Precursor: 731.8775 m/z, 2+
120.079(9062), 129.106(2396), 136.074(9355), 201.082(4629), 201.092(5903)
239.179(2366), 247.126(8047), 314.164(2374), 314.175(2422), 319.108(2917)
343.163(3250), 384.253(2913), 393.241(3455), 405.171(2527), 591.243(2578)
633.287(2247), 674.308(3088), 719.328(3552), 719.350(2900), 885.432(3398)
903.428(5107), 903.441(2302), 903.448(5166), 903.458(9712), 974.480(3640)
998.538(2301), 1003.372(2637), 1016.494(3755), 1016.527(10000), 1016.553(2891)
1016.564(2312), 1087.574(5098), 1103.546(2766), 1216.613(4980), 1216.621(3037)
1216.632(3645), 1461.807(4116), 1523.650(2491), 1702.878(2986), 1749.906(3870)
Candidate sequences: {"LAKAAFDDAIAELD": "90%"}
Mods: none
Bonds covered: 5 of 13
Species: Homo sapiens
Observed mass: 1461.740 Da
Peaks accounted for:
mz,ion
247.13,y2
384.25,b4
903.46,b9
1016.55,b10
1087.57,b11
1216.62,b12
885.43,b9-H2O
998.54,b10-H2O
120.08,imm. F

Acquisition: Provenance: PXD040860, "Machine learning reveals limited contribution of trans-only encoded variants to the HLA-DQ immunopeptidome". The material is from Homo sapiens. Recorded for this sample: run type: fraction series; strain: IHW09061; material: HLA-homozygous B lymphoblastoid cells; medium: RPMI with 15% fetal bovine serum and sodium pyruvate; extract: HLA-DQ-bound peptides (SPVL3 antibody affinity eluate); fraction: RP-HPLC fraction 23. The peptides went into the measurement without being digested by a protease. The instrument in this experiment was TripleTOF 5600.